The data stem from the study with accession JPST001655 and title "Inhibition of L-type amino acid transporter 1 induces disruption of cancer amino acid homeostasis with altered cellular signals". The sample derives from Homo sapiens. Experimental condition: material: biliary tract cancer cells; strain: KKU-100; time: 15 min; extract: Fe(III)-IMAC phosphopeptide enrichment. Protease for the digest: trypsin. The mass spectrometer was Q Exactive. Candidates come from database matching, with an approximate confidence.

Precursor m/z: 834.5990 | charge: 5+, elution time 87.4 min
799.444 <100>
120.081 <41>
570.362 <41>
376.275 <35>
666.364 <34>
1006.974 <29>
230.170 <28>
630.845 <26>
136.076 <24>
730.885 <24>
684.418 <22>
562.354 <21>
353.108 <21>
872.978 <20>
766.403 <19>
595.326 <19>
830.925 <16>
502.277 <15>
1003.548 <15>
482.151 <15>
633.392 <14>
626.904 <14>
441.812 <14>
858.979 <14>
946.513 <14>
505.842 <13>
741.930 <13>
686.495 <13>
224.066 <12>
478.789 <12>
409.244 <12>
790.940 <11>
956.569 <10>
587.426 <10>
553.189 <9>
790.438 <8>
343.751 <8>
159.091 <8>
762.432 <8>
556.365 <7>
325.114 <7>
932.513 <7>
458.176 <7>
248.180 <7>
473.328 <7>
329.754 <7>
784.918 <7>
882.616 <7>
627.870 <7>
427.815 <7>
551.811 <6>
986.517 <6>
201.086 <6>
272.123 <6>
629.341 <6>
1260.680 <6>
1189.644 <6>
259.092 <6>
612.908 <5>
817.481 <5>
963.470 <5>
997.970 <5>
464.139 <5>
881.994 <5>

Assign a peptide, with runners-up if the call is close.
(+229.16)-K(+229.16)VPVQEIDDDFFPS(+79.97)S(+79.97)GEEAEAASVGEGGGGGRK(+229.16), 99%

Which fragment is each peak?
799.44: b10^2 | 120.08: immonium F | 570.36: b6^2 | 376.28: y1 | 666.36: y13^2 | 230.17: whole tag | 630.85: y12^2 | 730.89: y14^2 | 684.42: b8^2 | 872.98: b11^2 | 766.40: y15^2 | 595.33: y11^2 | 830.93: y16^2 | 502.28: y9^2 | 1003.55: y9 | 626.90: b7^2 | 441.81: b4^2 | 505.84: b5^2 | 741.93: b9^2 | 686.50: b2 | 409.24: y7^2 | 790.94: b10-H2O^2 M+1 | 587.43: b1 | 790.44: b10-H2O^2 | 343.75: b2^2 | 882.62: b4 | 551.81: y10^2 | 986.52: y9-NH3 | 201.09: int(EA) | 272.12: int(AEA) | 1260.68: y12 | 1189.64: y11 | 259.09: int(EE) | 817.48: y7

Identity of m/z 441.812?
Ion b4^2 is the peak at m/z 441.812: the first 4 residues (KVPV), charge 2+.

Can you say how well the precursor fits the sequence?
Theoretical m/z 834.6002; mass error -1.5 ppm.

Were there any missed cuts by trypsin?
2 found, after K1 and R32.